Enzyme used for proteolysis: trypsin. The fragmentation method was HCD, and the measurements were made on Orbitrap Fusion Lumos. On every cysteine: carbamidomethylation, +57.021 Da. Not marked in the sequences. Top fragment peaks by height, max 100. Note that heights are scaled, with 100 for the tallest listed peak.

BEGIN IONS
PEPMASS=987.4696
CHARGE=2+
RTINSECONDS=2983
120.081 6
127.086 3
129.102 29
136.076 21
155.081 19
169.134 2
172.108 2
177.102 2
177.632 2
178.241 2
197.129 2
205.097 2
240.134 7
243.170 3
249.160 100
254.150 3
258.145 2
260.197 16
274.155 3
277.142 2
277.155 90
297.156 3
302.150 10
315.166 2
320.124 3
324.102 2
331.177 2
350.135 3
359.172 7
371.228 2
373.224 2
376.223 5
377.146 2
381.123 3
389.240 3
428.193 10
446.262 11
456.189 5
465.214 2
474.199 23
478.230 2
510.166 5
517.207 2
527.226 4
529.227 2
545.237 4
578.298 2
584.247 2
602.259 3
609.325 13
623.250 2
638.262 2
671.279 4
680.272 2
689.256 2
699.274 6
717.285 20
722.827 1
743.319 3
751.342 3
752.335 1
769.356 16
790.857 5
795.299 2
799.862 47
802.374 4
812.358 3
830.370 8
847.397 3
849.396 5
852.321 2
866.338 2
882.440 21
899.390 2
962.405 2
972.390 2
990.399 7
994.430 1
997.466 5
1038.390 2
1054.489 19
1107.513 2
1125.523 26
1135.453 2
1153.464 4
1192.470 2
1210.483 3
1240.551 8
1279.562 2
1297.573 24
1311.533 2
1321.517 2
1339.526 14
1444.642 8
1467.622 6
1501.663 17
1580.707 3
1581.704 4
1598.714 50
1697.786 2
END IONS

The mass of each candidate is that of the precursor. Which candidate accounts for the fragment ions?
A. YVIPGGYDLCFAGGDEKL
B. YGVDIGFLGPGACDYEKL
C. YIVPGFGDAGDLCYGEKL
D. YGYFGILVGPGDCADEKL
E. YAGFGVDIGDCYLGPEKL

C, that is, YIVPGFGDAGDLCYGEKL.

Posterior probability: 99%
Assignments: 260.197 (y2+ +KL), 389.240 (y3+ +E), 446.262 (y4+ +G), 609.325 (y5+ +Y), 769.356 (y6+ +C), 882.440 (y7+ +L), 997.466 (y8+ +D), 1054.489 (y9+ +G), 1125.523 (y10+ +A), 1240.551 (y11+ +D), 1297.573 (y12+ +G), 1444.642 (y13+ +F), 722.827 (y13++), 1501.663 (y14+ +G), 751.342 (y14++), 1598.714 (y15+ +P), 799.862 (y15++), 1697.786 (y16+ +V), 849.396 (y16++), 277.155 (b2+ +YI), 376.223 (b3+ +V), 243.170 (y2-NH3+), 371.228 (y3-H2O+), 752.335 (y6-NH3+), 1107.513 (y10-H2O+), 1279.562 (y12-H2O+), 1580.707 (y15-H2O+), 1581.704 (y15-NH3+), 790.857 (y15-H2O++), 249.160 (a2+), 127.086 (int(PG-CO)), 155.081 (int(PG)), 169.134 (int(VP-CO)), 177.102 (int(GF-CO)), 197.129 (int(VP)), 205.097 (int(GF)), 240.134 (int(EK-H2O)), 254.150 (int(VPG)), 258.145 (int(EK)), 297.156 (int(GEK-H2O)), 302.150 (int(PGF)), 315.166 (int(GEK)), 320.124 (int(FGD)), 324.102 (int(CY)), 350.135 (int(YGE)), 359.172 (int(PGFG)), 377.146 (int(GFGD)), 381.123 (int(CYG)), 474.199 (int(PGFGD)), 478.230 (int(YGEK)), 510.166 (int(CYGE)), 545.237 (int(PGFGDA)), 120.081 (F immonium), 136.076 (Y immonium)